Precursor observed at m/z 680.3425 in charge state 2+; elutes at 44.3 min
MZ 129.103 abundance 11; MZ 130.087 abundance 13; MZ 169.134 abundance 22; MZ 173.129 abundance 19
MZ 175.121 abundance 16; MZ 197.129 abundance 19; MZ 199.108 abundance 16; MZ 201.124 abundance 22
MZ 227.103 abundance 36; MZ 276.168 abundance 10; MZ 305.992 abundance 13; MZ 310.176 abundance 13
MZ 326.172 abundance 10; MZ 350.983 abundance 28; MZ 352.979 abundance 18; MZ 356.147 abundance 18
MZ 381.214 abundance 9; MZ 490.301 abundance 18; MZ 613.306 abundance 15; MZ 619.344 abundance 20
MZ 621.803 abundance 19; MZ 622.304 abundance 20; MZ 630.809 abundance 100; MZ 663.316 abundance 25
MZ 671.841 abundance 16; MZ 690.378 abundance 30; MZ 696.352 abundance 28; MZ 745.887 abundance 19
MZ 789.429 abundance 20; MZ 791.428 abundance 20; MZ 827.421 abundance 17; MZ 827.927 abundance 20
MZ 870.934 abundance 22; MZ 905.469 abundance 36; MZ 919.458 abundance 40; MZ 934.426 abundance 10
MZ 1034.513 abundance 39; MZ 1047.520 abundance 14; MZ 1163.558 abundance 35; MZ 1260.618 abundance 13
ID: VPEENTAETITR [secure]
Monoisotopic mass: 1358.6678 Da; Backbone bonds with an ion: 10 of 11; Protein: E3 SUMO-protein ligase ZBED1 (ZBED1, O96006); Residues whose order the peaks leave open: T9-I10
Peak annotations:
MZ 129.103 abundance 11 label ?; MZ 130.087 abundance 13 label ?; MZ 169.134 abundance 22 label a(2)+; MZ 173.129 abundance 19 label ?
MZ 175.121 abundance 16 label y(1)+; MZ 197.129 abundance 19 label b(2)+; MZ 199.108 abundance 16 label int(PE-CO); MZ 201.124 abundance 22 label ?
MZ 227.103 abundance 36 label int(PE); MZ 276.168 abundance 10 label y(2)+; MZ 305.992 abundance 13 label ?; MZ 310.176 abundance 13 label ?
MZ 326.172 abundance 10 label b(3)+; MZ 350.983 abundance 28 label ?; MZ 352.979 abundance 18 label ?; MZ 356.147 abundance 18 label int(PEE)
MZ 381.214 abundance 9 label ?; MZ 490.301 abundance 18 label y(4)+; MZ 613.306 abundance 15 label ?; MZ 619.344 abundance 20 label y(5)+
MZ 621.803 abundance 19 label y(11)-H2O++; MZ 622.304 abundance 20 label y(11)-H2O++ 13C; MZ 630.809 abundance 100 label y(11)++; MZ 663.316 abundance 25 label ?
MZ 671.841 abundance 16 label ?; MZ 690.378 abundance 30 label y(6)+; MZ 696.352 abundance 28 label ?; MZ 745.887 abundance 19 label ?
MZ 789.429 abundance 20 label ?; MZ 791.428 abundance 20 label y(7)+; MZ 827.421 abundance 17 label ?; MZ 827.927 abundance 20 label ?
MZ 870.934 abundance 22 label ?; MZ 905.469 abundance 36 label y(8)+; MZ 919.458 abundance 40 label ?; MZ 934.426 abundance 10 label ?
MZ 1034.513 abundance 39 label y(9)+; MZ 1047.520 abundance 14 label ?; MZ 1163.558 abundance 35 label y(10)+; MZ 1260.618 abundance 13 label y(11)+

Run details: The sample is from Homo sapiens. The spectra were recorded with HCD fragmentation.